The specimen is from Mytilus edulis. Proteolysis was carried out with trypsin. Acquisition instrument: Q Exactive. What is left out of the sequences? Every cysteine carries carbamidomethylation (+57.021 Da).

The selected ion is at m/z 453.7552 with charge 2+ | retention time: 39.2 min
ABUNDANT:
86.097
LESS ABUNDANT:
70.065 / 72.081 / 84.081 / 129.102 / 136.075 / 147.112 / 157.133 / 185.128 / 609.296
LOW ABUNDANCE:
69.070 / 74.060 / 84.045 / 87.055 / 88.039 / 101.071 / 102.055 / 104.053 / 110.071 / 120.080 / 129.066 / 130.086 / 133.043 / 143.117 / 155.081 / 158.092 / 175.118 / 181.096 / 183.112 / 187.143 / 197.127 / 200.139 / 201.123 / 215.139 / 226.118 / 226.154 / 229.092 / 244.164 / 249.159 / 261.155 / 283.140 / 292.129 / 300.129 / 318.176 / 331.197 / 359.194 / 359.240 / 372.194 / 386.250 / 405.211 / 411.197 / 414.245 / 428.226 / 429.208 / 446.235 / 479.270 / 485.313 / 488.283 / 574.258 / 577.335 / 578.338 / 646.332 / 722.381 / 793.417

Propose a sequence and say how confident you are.
IALYQGNK (0.99)

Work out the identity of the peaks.
84.045,imm Q-NH3
84.081,imm K-NH3
86.097,imm L/I
87.055,imm N
101.071,imm Q
129.102,y1-H2O
130.086,y1-NH3
136.075,imm Y
147.112,y1
157.133,a2
185.128,b2
261.155,y2
292.129,internal YQ
300.129,internal QGN
318.176,y3
405.211,internal LYQ
428.226,y4-H2O
429.208,y4-NH3
446.235,y4
609.296,y5
722.381,y6
793.417,y7

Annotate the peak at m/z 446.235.
The signal at m/z 446.235 is annotated y4: the last 4 residues (QGNK), charge 1+.

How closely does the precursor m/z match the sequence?
Against the calculated m/z of 453.7558, the error is -1.3 ppm.

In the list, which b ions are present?
b2.